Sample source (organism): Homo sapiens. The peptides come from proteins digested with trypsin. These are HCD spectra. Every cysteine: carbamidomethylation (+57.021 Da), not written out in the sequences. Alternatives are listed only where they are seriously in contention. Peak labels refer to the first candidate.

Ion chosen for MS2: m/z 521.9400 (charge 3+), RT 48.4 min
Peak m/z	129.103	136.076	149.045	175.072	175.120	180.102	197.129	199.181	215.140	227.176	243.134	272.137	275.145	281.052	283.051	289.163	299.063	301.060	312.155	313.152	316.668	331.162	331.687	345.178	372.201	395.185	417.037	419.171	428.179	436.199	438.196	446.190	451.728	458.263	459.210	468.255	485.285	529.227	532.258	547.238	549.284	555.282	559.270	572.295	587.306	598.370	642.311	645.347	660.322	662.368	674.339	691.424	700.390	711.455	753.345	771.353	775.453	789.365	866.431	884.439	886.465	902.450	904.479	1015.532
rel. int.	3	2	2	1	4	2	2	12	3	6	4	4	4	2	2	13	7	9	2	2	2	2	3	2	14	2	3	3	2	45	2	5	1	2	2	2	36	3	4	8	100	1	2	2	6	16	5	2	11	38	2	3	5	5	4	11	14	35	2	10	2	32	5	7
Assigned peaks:
- 175.120: y1 +R
- 289.163: y2 +N
- 436.199: y3 +M(ox)
- 549.284: y4 +L
- 275.145: y4++
- 662.368: y5 +L
- 331.687: y5++
- 775.453: y6 +L
- 331.162: b3 +DSK
- 446.190: b4 +D
- 547.238: b5 +T
- 660.322: b6 +L
- 789.365: b7 +E
- 395.185: b7++
- 902.450: b8 +L
- 451.728: b8++
- 1015.532: b9 +L
- 272.137: y2-NH3
- 372.201: y3-CH4SO
- 419.171: y3-NH3
- 485.285: y4-CH4SO
- 532.258: y4-NH3
- 598.370: y5-CH4SO
- 645.347: y5-NH3
- 711.455: y6-CH4SO
- 313.152: b3-H2O
- 428.179: b4-H2O
- 529.227: b5-H2O
- 642.311: b6-H2O
- 771.353: b7-H2O
- 884.439: b8-H2O
- 175.072: a2
- 197.129: int(TL-H2O)
- 199.181: int(LL-CO)
- 215.140: int(TL)
- 227.176: int(LL)
- 243.134: int(LE)
- 345.178: int(KDT)
- 458.263: int(KDTL)
- 459.210: int(DTLE)
Suggested sequence: DSKDTLELLLM(ox)NR
ID confidence: 99%
Lower-ranked matches: none in contention
Precursor error: +0.5 ppm
Intensity explained: 86%
Measured neutral mass: 1562.798 Da
Residues whose order the peaks leave open: D1-K3